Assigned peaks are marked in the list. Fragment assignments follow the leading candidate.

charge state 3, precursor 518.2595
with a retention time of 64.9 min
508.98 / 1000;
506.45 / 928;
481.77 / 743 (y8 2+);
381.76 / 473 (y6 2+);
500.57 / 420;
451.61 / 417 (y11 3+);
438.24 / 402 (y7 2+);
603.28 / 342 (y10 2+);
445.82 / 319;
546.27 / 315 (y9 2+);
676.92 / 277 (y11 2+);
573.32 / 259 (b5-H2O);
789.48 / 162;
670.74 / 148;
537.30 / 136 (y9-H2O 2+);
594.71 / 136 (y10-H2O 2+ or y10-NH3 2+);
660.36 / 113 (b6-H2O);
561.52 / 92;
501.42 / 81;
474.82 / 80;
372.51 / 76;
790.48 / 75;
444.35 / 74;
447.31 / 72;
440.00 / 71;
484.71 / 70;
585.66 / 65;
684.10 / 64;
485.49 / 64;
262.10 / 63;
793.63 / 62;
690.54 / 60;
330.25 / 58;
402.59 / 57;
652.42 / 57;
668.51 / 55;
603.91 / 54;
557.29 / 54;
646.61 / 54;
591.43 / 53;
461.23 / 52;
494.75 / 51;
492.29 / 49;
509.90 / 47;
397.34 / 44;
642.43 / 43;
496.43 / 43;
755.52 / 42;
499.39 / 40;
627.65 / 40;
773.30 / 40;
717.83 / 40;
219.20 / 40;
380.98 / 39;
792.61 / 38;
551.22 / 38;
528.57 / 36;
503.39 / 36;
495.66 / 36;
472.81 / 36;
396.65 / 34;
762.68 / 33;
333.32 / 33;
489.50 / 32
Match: EAFNESIPHTIER[Label:13C(6)15N(4)]
Est. probability: 50%
Also possible: EAFNESIPHTLER[Label:13C(6)15N(4)] (50%)
Observed mass: 1551.757 Da

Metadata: Taxonomy: Staphylococcus aureus subsp. aureus str. Newman. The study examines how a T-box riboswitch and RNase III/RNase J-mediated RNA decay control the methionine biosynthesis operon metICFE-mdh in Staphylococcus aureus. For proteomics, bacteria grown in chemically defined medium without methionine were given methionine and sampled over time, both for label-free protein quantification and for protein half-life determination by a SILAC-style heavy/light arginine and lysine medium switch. Digestion was done with trypsin. The spectra were recorded with CID fragmentation. Fragment m/z values are accurate only to about 0.5.